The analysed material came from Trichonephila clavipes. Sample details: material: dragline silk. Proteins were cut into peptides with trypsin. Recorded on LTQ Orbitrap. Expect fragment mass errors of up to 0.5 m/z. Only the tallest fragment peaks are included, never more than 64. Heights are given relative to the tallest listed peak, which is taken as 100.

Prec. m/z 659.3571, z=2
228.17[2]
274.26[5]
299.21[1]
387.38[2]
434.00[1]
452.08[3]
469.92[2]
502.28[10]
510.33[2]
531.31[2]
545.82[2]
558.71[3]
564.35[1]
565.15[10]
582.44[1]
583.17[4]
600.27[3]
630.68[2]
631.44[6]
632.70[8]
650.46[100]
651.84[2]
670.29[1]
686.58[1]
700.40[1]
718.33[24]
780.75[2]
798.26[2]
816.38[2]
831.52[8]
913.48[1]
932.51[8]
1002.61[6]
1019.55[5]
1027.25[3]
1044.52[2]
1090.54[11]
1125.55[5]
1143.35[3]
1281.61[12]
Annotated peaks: y2 = 274.26, y3 = 387.38, y4 = 502.28, y5 = 631.44, y6 = 718.33, y7 = 831.52, y8 = 932.51, y9 = 1019.55, y9(2+) = 510.33, y10 = 1090.54, b2 = 228.17, b3 = 299.21, b6 = 600.27, b8 = 816.38, b10 = 1044.52, y6-H2O = 700.40, y9-NH3 = 1002.61, b6-NH3 = 583.17, b7-NH3 = 670.29, b11-H2O = 1125.55, p-H2O(2+) = 650.46
Proposed sequence: QVASTLSEN[+0.9840]LVR
P(correct): 0.98
Mods: deamidation on N9
Elemental formula: C55H96N16O21
Calculated monoisotopic mass: 1316.6936 Da
Mass error: +4.6 ppm
Protein match: Aciniform spidroin 1A variant 1 (AcSp1A1, A0A8X6WHC4)
Taxon: Trichonephila clavipes
Measured neutral mass: 1316.700 Da